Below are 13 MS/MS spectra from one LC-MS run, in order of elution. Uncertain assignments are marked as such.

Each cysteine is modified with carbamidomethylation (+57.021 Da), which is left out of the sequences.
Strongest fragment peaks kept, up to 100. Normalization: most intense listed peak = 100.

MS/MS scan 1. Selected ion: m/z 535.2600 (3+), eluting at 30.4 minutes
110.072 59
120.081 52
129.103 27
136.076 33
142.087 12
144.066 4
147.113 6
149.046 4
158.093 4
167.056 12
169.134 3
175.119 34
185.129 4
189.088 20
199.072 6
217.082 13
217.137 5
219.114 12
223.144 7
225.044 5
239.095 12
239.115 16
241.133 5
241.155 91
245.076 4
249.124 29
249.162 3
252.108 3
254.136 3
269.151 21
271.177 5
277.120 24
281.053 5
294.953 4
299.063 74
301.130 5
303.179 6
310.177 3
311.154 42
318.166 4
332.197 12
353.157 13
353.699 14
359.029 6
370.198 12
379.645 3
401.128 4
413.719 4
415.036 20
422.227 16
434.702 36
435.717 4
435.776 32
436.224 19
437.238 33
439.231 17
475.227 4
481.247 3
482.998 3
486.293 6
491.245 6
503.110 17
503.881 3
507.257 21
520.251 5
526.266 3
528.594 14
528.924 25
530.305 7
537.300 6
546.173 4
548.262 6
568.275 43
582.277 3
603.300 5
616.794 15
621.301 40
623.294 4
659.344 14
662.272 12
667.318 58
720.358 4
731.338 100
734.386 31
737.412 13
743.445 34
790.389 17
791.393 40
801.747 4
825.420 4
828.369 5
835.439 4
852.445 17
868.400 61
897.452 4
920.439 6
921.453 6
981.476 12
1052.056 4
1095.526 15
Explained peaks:
175.12,y1 +R
439.23,y3 +TY
568.28,y4 +E
731.34,y5 +Y
868.40,y6 +H
434.70,y6^2
981.48,y7 +I
491.25,y7^2
1095.53,y8 +N
548.26,y8^2
616.79,y9^2 +H
667.32,y10^2 +T
158.09,y1-NH3
144.07,a1
353.16,internal THN
110.07,imm H
136.08,imm Y
Putative peptide: [Acetyl]-EVTHNIHYETYR
Assignment confidence: 90%
PTMs: acetylation on the N-terminus
Monoisotopic mass: 1602.7427 Da
Protein's organism: Homo sapiens

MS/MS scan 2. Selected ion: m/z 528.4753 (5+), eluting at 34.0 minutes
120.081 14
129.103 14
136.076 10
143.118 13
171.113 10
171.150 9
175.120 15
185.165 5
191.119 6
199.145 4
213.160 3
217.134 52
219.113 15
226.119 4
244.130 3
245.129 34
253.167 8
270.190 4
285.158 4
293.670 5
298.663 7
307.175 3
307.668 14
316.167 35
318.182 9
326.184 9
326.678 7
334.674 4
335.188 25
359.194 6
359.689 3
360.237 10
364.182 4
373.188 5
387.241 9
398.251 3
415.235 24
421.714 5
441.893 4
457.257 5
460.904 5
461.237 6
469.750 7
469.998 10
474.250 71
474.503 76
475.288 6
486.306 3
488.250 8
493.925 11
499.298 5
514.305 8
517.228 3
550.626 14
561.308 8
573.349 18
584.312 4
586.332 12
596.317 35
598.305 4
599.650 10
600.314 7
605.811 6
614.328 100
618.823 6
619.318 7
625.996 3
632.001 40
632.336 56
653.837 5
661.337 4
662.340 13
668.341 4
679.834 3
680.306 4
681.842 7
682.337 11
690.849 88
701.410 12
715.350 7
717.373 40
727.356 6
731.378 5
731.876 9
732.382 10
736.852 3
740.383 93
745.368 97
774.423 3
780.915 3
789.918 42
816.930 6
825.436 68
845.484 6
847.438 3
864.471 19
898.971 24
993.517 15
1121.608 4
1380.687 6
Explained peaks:
175.12,y1 +R
360.24,y3 +GK
573.35,y5 +VN
701.41,y6 +Q
864.47,y7 +Y
993.52,y8 +E
1121.61,y9 +K
561.31,y9^2
618.82,y10^2 +D
662.34,y11^2 +S
441.89,y11^3
1380.69,y12 +G
690.85,y12^2
460.90,y12^3
740.38,y13^2 +V
493.93,y13^3
789.92,y14^2 +V
825.44,y15^2 +A
550.63,y15^3
898.97,y16^2 +F
599.65,y16^3
632.00,y17^3 +P
270.19,b2 +IR
398.25,b3 +Q
614.33,b5 +ES
307.67,b5^2
745.37,b6 +M
373.19,b6^2
421.71,b7^2 +P
457.26,y4-NH3
847.44,y7-NH3
488.25,y8-H2O^2
681.84,y12-H2O^2
682.34,y12-NH3^2
731.38,y13-H2O^2
731.88,y13-NH3^2
780.92,y14-H2O^2
816.93,y15-NH3^2
253.17,b2-NH3
191.12,b3-NH3^2
596.32,b5-H2O
298.66,b5-H2O^2
727.36,b6-H2O
364.18,b6-H2O^2
586.33,a5
717.37,a6
143.12,internal AV-CO
171.11,internal AV
171.15,internal VV-CO
199.15,internal VV
217.13,internal PF-CO
219.11,internal FA
244.13,internal DK
245.13,internal PF
316.17,internal PFA
318.18,internal FAV
415.24,internal PFAV
514.31,internal PFAVV
120.08,imm F
136.08,imm Y
461.24,y12^3 M+1
632.34,y17^3 M+1
732.38,y13-NH3^2 M+1
Putative peptide: IRQESMPFAVVGSDKEYQVNGKR
Assignment confidence: 99%
PTMs: none
Monoisotopic mass: 2637.3333 Da
Protein's organism: Homo sapiens

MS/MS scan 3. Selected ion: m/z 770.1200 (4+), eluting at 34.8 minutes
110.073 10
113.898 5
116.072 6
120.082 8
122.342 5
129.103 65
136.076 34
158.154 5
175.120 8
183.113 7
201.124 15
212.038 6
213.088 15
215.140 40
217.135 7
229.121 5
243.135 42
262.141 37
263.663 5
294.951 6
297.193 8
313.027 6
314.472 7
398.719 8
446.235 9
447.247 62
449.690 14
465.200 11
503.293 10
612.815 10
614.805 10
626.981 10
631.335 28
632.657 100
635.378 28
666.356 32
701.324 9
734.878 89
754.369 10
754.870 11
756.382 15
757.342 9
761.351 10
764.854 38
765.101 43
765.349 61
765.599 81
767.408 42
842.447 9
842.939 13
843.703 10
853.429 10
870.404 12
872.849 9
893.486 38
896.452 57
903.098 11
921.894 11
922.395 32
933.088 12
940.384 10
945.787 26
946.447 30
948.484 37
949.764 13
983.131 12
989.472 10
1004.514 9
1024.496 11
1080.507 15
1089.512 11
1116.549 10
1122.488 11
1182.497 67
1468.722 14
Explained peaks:
175.12,y1 +R
503.29,y4 +EAK
666.36,y5 +Y
767.41,y6 +T
896.45,y7 +E
1024.50,y8 +Q
612.82,y10^2 +SL
1468.72,y12 +PF
734.88,y12^2
842.45,y14^2 +SK
948.48,y16^2 +PD
632.66,y16^3
945.79,y24^3
243.14,b2 +LE
1182.50,b10
215.14,a2
765.60,prec-H2O^4
183.11,internal SL-H2O
201.12,internal SL
213.09,internal DP
465.20,internal TYEA
120.08,imm F
136.08,imm Y
Putative peptide: LEEM[Oxidation]GFKDTDPDSKPFSLQETYEAKR
Assignment confidence: 90%
PTMs: oxidation on M4
Monoisotopic mass: 3076.4335 Da

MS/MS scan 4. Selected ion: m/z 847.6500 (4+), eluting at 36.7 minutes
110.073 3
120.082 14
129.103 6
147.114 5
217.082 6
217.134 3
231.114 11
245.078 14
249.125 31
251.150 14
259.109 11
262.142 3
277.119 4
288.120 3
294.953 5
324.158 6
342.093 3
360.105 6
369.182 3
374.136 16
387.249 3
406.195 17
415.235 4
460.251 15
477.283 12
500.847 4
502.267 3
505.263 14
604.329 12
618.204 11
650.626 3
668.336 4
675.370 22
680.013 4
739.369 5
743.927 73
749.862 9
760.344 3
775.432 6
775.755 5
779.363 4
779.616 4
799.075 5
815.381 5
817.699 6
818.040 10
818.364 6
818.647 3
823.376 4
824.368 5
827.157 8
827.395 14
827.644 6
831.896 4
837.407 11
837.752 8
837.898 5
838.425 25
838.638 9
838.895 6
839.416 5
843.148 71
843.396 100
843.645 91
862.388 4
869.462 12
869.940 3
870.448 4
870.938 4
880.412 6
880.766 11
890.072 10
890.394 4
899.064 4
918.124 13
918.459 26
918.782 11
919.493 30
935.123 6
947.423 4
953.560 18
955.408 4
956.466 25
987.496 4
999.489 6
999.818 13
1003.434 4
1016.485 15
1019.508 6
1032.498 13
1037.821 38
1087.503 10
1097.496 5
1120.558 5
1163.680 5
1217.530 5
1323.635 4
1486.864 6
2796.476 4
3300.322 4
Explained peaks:
147.11,y1 +K
262.14,y2 +D
406.20,y4 +GS
505.26,y5 +V
604.33,y6 +V
675.37,y7 +A
919.49,y9 +PF
460.25,y9^2
799.08,y21^3
837.41,y22^3 +D
918.12,y24^3 +LE
956.47,y25^3 +D
999.49,y26^3 +E
749.86,y26^4
1037.82,y27^3 +D
815.38,y28^4 +F
277.12,b2 +EF
129.10,y1-H2O
259.11,b2-H2O
374.14,b3-H2O
618.20,b5-H2O
249.13,a2
843.15,prec-H2O^4
843.40,prec-NH3^4
217.08,internal ES
245.08,internal DE
342.09,internal DED-H2O
360.11,internal DED
415.24,internal PFAV
120.08,imm F
843.65,prec-NH3^4 M+1
918.46,y24^3 M+1
999.82,y26^3 M+1
Putative peptide: EFDEDLEDKTENDKIRQESM[Oxidation]PFAVVGSDK
Assignment confidence: 90%
PTMs: oxidation on M20
Monoisotopic mass: 3386.5460 Da
Protein's organism: Homo sapiens

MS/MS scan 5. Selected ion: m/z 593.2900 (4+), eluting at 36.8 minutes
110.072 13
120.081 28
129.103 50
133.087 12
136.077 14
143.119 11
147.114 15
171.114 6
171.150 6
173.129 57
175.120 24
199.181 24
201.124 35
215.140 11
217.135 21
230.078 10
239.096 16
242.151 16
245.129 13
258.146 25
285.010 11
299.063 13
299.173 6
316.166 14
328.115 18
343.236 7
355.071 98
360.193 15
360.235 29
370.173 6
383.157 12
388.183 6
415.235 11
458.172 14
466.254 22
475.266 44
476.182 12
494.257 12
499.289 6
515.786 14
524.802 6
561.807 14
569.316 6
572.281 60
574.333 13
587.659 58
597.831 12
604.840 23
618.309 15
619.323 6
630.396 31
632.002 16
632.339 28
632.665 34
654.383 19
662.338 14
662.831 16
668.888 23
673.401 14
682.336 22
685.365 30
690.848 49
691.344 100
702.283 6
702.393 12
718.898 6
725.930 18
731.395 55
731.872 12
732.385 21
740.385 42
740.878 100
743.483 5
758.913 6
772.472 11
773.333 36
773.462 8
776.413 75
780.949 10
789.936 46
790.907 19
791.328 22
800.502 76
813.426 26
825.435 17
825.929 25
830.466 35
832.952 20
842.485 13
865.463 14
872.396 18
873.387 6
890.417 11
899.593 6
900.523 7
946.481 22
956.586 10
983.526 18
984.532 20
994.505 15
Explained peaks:
175.12,y1 +R
360.24,y3 +GK
475.27,y4 +N[Deamidated]
574.33,y5 +V
702.39,y6 +Q
865.46,y7 +Y
994.51,y8 +E
561.81,y9^2 +K
619.32,y10^2 +D
662.83,y11^2 +S
691.34,y12^2 +G
740.88,y13^2 +V
494.26,y13^3
825.93,y15^2 +AV
632.34,y17^3 +PF
476.18,b4
791.33,b7 +PFA
890.42,b8 +V
685.37,y6-NH3
682.34,y12-H2O^2
731.87,y13-H2O^2
328.12,b3-NH3
458.17,b4-H2O
702.28,b6-H2O
773.33,b7-H2O
872.40,b8-H2O
873.39,b8-NH3
316.17,internal PFA
388.18,internal GSDK
415.24,internal PFAV
120.08,imm F
136.08,imm Y
Putative peptide: QESMPFAVVGSDKEYQVN[Deamidated]GKR
Assignment confidence: 99%
PTMs: deamidation on N18
Monoisotopic mass: 2369.1322 Da
Protein's organism: Homo sapiens

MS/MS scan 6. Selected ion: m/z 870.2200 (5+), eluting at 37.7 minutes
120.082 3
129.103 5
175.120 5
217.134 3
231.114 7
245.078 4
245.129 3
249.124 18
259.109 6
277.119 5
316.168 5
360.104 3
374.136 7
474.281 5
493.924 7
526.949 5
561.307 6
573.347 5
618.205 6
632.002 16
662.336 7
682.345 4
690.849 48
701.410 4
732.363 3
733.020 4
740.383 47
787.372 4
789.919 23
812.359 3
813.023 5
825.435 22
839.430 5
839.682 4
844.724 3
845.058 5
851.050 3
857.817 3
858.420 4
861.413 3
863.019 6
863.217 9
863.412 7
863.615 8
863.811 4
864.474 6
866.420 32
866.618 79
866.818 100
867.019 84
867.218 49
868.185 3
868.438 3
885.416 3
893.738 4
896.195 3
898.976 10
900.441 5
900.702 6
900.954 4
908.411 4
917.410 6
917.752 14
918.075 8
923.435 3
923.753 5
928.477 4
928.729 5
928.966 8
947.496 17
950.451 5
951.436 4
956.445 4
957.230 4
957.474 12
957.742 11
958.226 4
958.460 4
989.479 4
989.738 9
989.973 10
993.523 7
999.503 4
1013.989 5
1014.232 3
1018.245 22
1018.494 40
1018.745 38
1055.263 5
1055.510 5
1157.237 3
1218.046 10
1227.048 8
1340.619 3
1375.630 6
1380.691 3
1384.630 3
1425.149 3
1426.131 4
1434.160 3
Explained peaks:
175.12,y1 +R
474.28,y4 +NGK
573.35,y5 +V
701.41,y6 +Q
864.47,y7 +Y
993.52,y8 +E
561.31,y9^2 +K
662.34,y11^2 +SD
1380.69,y12 +G
690.85,y12^2
740.38,y13^2 +V
493.92,y13^3
789.92,y14^2 +V
526.95,y14^3
825.44,y15^2 +A
898.98,y16^2 +F
947.50,y17^2 +P
632.00,y17^3
277.12,b2 +EF
1227.05,b20^2
1384.63,b23^2 +PFA
1434.16,b24^2 +V
956.45,b24^3
682.35,y12-NH3^2
259.11,b2-H2O
374.14,b3-H2O
618.21,b5-H2O
1218.05,b20-H2O^2
1375.63,b23-H2O^2
1425.15,b24-H2O^2
249.12,a2
866.42,prec-H2O^5
866.62,prec-NH3^5
217.13,internal PF-CO
245.08,internal DE
245.13,internal PF
316.17,internal PFA
360.10,internal DED
120.08,imm F
866.82,prec-NH3^5 M+1
867.02,prec-NH3^5 M+2
867.22,prec-NH3^5 M+3
Putative peptide: EFDEDLEDKTENDKIRQESMPFAVVGSDKEYQVNGKR as its M+1 isotope
Assignment confidence: 90%
PTMs: none
Monoisotopic mass: 4345.0445 Da
Protein's organism: Homo sapiens

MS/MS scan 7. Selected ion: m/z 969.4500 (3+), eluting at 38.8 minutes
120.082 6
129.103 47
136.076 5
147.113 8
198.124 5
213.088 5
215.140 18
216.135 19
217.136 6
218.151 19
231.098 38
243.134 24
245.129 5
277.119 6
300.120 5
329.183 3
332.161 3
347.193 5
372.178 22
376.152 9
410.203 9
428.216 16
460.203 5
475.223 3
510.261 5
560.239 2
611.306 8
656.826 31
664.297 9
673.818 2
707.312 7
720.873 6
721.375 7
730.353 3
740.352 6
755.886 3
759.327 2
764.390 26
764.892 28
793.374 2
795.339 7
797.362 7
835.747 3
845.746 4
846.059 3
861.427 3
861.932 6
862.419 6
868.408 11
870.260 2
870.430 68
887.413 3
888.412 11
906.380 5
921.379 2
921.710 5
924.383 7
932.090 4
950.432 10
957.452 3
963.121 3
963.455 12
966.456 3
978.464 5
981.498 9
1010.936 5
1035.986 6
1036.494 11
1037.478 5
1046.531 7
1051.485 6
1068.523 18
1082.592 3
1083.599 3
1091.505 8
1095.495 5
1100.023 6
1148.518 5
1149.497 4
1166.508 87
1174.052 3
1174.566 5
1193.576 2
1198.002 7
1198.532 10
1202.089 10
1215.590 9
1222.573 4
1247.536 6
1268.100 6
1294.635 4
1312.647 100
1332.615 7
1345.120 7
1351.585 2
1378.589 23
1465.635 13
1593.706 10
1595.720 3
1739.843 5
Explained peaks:
147.11,y1 +K
218.15,y2 +A
347.19,y3 +E
510.26,y4 +Y
611.31,y5 +T
740.35,y6 +E
868.41,y7 +Q
981.50,y8 +L
1068.52,y9 +S
1215.59,y10 +F
1312.65,y11 +P
656.83,y11^2
720.87,y12^2 +K
764.39,y13^2 +S
1739.84,y15 +PD
870.43,y15^2
978.46,y17^2 +TD
1035.99,y18^2 +D
1100.02,y19^2 +K
1202.09,y21^2 +GF
888.41,y23^3 +EM
243.13,b2 +LE
372.18,b3 +E
560.24,b5 +MG
707.31,b6 +F
950.43,b8 +KD
1051.49,b9 +T
1166.51,b10 +D
1378.59,b12 +PD
1465.64,b13 +S
1593.71,b14 +K
797.36,b14^2
129.10,y1-H2O
329.18,y3-H2O
1294.64,y11-H2O
755.89,y13-NH3^2
861.43,y15-H2O^2
1091.51,y19-NH3^2
1193.58,y21-NH3^2
1149.50,b10-NH3
215.14,a2
963.12,prec-H2O^3
963.46,prec-NH3^3
198.12,internal SK-H2O
213.09,internal DP
216.14,internal SK
217.14,internal PF-CO
231.10,internal ET
245.13,internal PF
300.12,internal PDS
332.16,internal PFS
428.22,internal PDSK
460.20,internal KDTD
120.08,imm F
136.08,imm Y
721.38,y12^2 M+1
764.89,y13^2 M+1
861.93,y15-H2O^2 M+1
1036.49,y18^2 M+1
Putative peptide: LEEMGFKDTDPDSKPFSLQETYEAK as its M+1 isotope
Assignment confidence: 90%
PTMs: none
Monoisotopic mass: 2904.3375 Da

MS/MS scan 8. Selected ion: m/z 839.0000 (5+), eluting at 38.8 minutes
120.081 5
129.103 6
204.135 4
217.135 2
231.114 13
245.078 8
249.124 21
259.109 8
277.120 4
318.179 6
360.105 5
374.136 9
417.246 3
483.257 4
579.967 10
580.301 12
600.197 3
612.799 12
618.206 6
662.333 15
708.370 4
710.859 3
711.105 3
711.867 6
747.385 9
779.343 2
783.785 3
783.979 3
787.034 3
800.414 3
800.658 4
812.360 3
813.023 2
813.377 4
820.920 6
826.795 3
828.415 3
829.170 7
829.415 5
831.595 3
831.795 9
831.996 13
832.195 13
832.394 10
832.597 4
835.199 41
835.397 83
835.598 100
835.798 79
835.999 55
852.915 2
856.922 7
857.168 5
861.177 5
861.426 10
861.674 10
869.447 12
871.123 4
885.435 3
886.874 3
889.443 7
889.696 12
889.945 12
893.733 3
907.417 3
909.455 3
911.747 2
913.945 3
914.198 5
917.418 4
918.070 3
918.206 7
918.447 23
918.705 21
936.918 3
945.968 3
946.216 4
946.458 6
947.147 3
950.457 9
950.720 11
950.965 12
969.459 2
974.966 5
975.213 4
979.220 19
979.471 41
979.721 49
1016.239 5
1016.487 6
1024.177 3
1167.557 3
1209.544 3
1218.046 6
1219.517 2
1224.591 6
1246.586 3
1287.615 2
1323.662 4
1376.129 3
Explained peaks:
204.14,y2 +GK
318.18,y3 +N
417.25,y4 +V
708.37,y6 +YQ
483.26,y8^2 +KE
1224.59,y11 +GSD
612.80,y11^2
1323.66,y12 +V
662.33,y12^2
711.87,y13^2 +V
747.39,y14^2 +A
820.92,y15^2 +F
869.45,y16^2 +P
579.97,y16^3
947.15,y25^3
277.12,b2 +EF
129.10,y1-H2O
259.11,b2-H2O
374.14,b3-H2O
618.21,b5-H2O
1218.05,b20-H2O^2
249.12,a2
835.20,prec-H2O^5
835.40,prec-NH3^5
360.11,internal DED
120.08,imm F
580.30,y16^3 M+1
835.60,prec-NH3^5 M+1
835.80,prec-NH3^5 M+2
836.00,prec-NH3^5 M+3
Putative peptide: EFDEDLEDKTENDKIRQESMPFAVVGSDKEYQVNGK as its M+1 isotope
Assignment confidence: 85%
PTMs: none
Monoisotopic mass: 4188.9434 Da
Protein's organism: Homo sapiens

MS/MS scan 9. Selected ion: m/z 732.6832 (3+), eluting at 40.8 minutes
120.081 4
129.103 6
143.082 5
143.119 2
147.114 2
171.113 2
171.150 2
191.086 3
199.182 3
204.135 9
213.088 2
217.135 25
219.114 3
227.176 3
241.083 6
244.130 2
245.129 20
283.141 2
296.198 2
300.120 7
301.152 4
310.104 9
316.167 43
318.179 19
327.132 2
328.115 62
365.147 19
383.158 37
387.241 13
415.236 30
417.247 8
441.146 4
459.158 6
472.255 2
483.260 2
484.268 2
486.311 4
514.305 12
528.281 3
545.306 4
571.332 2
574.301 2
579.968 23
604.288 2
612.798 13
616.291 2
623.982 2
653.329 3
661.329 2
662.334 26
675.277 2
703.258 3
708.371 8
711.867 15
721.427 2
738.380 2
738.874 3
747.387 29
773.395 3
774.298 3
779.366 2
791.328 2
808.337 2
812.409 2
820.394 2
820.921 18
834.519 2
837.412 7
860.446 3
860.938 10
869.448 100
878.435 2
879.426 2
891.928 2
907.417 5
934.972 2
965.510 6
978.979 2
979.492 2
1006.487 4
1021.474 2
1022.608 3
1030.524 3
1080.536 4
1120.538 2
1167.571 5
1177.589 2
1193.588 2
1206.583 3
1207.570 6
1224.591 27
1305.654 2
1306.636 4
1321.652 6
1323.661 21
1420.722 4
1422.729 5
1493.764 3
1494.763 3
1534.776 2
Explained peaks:
147.11,y1 +K
204.14,y2 +G
318.18,y3 +N
417.25,y4 +V
545.31,y5 +Q
708.37,y6 +Y
837.41,y7 +E
965.51,y8 +K
483.26,y8^2
1080.54,y9 +D
1167.57,y10 +S
1224.59,y11 +G
612.80,y11^2
1323.66,y12 +V
662.33,y12^2
1422.73,y13 +V
711.87,y13^2
1493.76,y14 +A
747.39,y14^2
820.92,y15^2 +F
869.45,y16^2 +P
934.97,y17^2 +M
241.08,b2 +[Gln->pyro-Glu]-QE
328.12,b3 +S
459.16,b4 +M
129.10,y1-H2O
301.15,y3-NH3
528.28,y5-NH3
820.39,y7-NH3
1206.58,y11-H2O
1207.57,y11-NH3
604.29,y11-NH3^2
1305.65,y12-H2O
1306.64,y12-NH3
653.33,y12-H2O^2
738.38,y14-H2O^2
738.87,y14-NH3^2
812.41,y15-NH3^2
860.45,y16-H2O^2
860.94,y16-NH3^2
310.10,b3-H2O
441.15,b4-H2O
213.09,a2
300.12,a3
143.12,internal AV-CO
171.11,internal AV
217.14,internal PF-CO
219.11,internal FA
244.13,internal DK
245.13,internal PF
316.17,internal PFA
415.24,internal PFAV
514.31,internal PFAVV
120.08,imm F
1494.76,y14 M+1
Putative peptide: [Gln->pyro-Glu]-QESMPFAVVGSDKEYQVNGK
Assignment confidence: 99%
PTMs: cyclisation to pyroglutamate on the N-terminus
Monoisotopic mass: 2195.0205 Da
Protein's organism: Homo sapiens

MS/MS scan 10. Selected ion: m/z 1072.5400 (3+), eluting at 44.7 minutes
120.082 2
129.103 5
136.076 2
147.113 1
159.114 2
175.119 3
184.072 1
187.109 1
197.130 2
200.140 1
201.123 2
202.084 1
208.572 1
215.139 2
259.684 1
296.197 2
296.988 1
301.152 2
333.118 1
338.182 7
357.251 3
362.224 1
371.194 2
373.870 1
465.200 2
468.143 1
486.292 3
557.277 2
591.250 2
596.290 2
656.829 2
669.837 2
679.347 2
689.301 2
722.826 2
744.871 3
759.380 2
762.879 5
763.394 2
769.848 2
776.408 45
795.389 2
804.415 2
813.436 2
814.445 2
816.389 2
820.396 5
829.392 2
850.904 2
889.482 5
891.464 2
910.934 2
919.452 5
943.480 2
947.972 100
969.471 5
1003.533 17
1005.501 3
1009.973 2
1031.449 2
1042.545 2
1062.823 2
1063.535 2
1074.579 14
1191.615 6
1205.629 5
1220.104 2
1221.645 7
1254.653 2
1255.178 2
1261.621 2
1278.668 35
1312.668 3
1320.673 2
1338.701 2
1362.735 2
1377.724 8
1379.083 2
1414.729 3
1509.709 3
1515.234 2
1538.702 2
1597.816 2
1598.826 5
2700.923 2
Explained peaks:
175.12,y1 +R
338.18,y2 +Y
679.35,y5 +NQV
776.41,y6 +P
889.48,y7 +L
1003.53,y8 +N
1074.58,y9 +A
1221.65,y10 +F
1278.67,y11 +G
1377.72,y12 +V
1597.82,y14 +GY
1254.65,y22^2
187.11,b2 +SV
301.15,b3 +N
1261.62,b12
744.87,b14^2 +NL
919.45,b17^2 +EGY
1220.10,b23^2
759.38,y6-NH3
689.30,b7-H2O
829.39,b16-NH3^2
910.93,b17-NH3^2
159.11,a2
184.07,internal NS-H2O
202.08,internal NS
120.08,imm F
136.08,imm Y
1598.83,y14 M+1
Putative peptide: SVNSSTMVAQQKNLEGYVGFANLPNQVYR as its M+1 isotope
Assignment confidence: 70%
Alternatives: SVNSSTMVAQQKN[Deamidated]LEGYVGFANLPNQVYR (confidence 15%)

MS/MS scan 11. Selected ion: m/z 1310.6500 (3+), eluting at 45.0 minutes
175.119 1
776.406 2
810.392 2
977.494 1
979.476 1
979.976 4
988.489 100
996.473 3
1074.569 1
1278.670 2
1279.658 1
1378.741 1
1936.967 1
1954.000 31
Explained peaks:
175.12,y1 +R
776.41,y6
1074.57,y9 +ANL
1278.67,y11 +GF
1954.00,y17
977.49,y17^2
988.49,b19^2
1936.97,y17-NH3
979.48,b19-H2O^2
979.98,b19-NH3^2
Putative peptide: SAAAEERSVNSSTMVAQQKNLEGYVGFANLPNQVYR as its M+1 isotope
Assignment confidence: 60%

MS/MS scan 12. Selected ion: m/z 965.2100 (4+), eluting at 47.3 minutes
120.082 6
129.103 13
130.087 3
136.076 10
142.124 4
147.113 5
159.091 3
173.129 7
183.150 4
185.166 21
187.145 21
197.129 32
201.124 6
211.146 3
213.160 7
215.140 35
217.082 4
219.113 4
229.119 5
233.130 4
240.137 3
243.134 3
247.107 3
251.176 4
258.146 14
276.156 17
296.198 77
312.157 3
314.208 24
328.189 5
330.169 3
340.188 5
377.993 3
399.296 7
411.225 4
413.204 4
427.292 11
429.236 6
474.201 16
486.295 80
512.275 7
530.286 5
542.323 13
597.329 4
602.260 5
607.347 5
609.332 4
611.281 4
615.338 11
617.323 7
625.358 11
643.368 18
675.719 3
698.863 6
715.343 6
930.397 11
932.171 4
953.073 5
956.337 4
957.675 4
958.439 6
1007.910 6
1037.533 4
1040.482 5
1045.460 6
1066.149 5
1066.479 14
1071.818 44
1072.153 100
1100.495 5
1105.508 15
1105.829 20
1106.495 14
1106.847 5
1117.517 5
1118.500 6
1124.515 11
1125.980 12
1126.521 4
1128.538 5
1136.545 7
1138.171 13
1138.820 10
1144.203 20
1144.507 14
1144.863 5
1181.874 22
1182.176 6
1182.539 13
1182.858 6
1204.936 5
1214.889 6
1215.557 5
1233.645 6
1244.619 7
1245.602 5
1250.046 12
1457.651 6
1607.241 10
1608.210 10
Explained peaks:
147.11,y1 +K
276.16,y2 +E
1072.15,y26^3
1105.83,y27^3 +T
1181.87,y29^3 +ID
1214.89,y30^3 +V
215.14,b2 +LT
314.21,b3 +V
427.29,b4 +I
542.32,b5 +D
643.37,b6 +T
1244.62,b12
129.10,y1-H2O
130.09,y1-NH3
258.15,y2-H2O
197.13,b2-H2O
296.20,b3-H2O
625.36,b6-H2O
187.15,a2
399.30,a4
173.13,internal TV-CO
183.15,internal PI-CO
185.17,internal VI-CO
201.12,internal TV
211.15,internal PI
213.16,internal VI
217.08,internal DT
229.12,internal ID
243.13,internal IE
312.16,internal IDT-H2O
328.19,internal VID
330.17,internal IDT
340.19,internal EPI
429.24,internal TVID
474.20,internal PGFGD
602.26,internal PGFGDQ
120.08,imm F
136.08,imm Y
159.09,imm W
Putative peptide: LTVIDTPGFGDQINNENCWEPIEKYINEQYEK as its M+1 isotope
Assignment confidence: 50%
Alternatives: LTVIDTPGFGDQINNEN[Deamidated]CWEPIEKYINEQYEK (confidence 10%); LTVIDTPGFGDQINN[Deamidated]ENCWEPIEKYINEQYEK (confidence 5%); LTVIDTPGFGDQIN[Deamidated]NENCWEPIEKYINEQYEK (confidence 5%)

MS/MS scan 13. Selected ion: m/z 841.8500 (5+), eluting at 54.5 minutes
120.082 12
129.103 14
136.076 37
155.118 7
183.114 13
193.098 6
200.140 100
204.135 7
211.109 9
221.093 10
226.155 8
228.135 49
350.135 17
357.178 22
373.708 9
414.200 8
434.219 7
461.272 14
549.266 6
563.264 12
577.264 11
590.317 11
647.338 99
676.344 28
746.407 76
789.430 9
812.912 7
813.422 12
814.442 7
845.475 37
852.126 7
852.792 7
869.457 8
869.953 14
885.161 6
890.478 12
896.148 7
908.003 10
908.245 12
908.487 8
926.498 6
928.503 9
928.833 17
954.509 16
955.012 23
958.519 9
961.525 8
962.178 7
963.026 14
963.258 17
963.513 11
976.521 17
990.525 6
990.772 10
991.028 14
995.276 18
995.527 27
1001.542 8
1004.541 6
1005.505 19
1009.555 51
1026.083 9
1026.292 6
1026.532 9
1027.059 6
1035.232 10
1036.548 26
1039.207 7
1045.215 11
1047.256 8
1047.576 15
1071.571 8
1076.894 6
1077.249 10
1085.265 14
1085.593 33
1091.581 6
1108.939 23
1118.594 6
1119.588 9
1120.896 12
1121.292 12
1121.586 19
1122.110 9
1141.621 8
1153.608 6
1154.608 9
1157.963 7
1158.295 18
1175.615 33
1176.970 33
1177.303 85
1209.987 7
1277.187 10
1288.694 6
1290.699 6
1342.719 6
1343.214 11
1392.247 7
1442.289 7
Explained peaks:
204.14,y2 +GK
461.27,y5 +SGL
590.32,y6 +E
647.34,y7 +G
746.41,y8 +V
373.71,y8^2
845.48,y9 +V
976.52,y10 +M
1009.56,y27^3
1085.27,y29^3 +NL
1108.94,y30^3 +A
1157.96,y31^3 +F
1176.97,y32^3 +G
1209.99,y33^3 +V
228.14,b2 +NL
357.18,b3 +E
414.20,b4 +G
577.26,b5 +Y
1039.21,b27^3
1153.61,b30^3 +LMV
129.10,y1-H2O
211.11,b2-NH3
200.14,a2
549.27,a5
193.10,internal GY-CO
221.09,internal GY
350.14,internal EGY
120.08,imm F
136.08,imm Y
1085.59,y29^3 M+1
1158.30,y31^3 M+1
1177.30,y32^3 M+1
Putative peptide: NLEGYVGFANLPNQVYRKSVKRGFEFTLMVVGESGLGK as its M+1 isotope
Assignment confidence: 85%
PTMs: none
Monoisotopic mass: 4203.1939 Da
Protein's organism: Homo sapiens

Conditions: The sample was prepared from Homo sapiens. The protease used was trypsin. The peptide ions were fragmented by HCD.